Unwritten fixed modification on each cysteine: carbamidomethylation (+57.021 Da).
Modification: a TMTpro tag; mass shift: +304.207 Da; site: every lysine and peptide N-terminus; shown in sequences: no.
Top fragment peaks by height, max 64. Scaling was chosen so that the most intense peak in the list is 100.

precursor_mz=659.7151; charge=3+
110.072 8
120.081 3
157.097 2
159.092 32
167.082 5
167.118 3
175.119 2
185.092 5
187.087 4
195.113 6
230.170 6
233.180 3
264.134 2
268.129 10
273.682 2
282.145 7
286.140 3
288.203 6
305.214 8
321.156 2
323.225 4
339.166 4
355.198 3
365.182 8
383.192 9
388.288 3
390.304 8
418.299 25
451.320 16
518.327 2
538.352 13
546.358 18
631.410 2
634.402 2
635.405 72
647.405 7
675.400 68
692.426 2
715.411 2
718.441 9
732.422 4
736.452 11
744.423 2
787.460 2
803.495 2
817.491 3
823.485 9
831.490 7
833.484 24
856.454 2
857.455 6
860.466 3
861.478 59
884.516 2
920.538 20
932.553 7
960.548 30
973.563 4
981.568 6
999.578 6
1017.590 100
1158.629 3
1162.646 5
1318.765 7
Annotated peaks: 451.32 y1 +K, 538.35 y2 +S, 635.41 y3 +P, 736.45 y4 +T, 823.49 y5 +S, 920.54 y6 +P, 1017.59 y7 +P, 418.30 b1 +I, 546.36 b2 +Q, 675.40 b3 +E, 861.48 b4 +W, 960.55 b5 +V, 718.44 y4-H2O, 999.58 y7-H2O, 390.30 a1, 647.41 a3, 833.48 a4, 932.55 a5, 157.10 int. PS-CO, 167.08 int. PS-H2O, 167.12 int. PP-CO, 185.09 int. PS, 195.11 int. PP, 264.13 int. PPS-H2O, 268.13 int. PST-H2O, 282.15 int. PPS, 286.14 int. PST, 383.19 int. PPST, 159.09 W immonium, 305.21 tag ion
Shortlist:
#1 IQEWVPPSTPSK [confident]
Modified residues: only the fixed ones; Elemental formula: C79[13C]14H147N17[15N]4O25; Calculated monoisotopic mass: 1976.1228 Da; Error: +0.3 ppm; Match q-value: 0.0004; Species: Python bivittatus; Neutral mass: 1976.123 Da; Order not shown by the fragments: none

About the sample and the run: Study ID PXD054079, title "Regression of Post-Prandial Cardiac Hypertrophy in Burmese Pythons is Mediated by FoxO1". Organism: Python bivittatus. Experimental condition: material: heart ventricle tissue; mixed: pooled feeding timepoints (TMT multiplex). The proteins underwent trypsin digestion. What were the spectra measured on? Q Exactive HF-X. Fragment peaks have been charge-reduced to 1+ wherever their charge could be determined.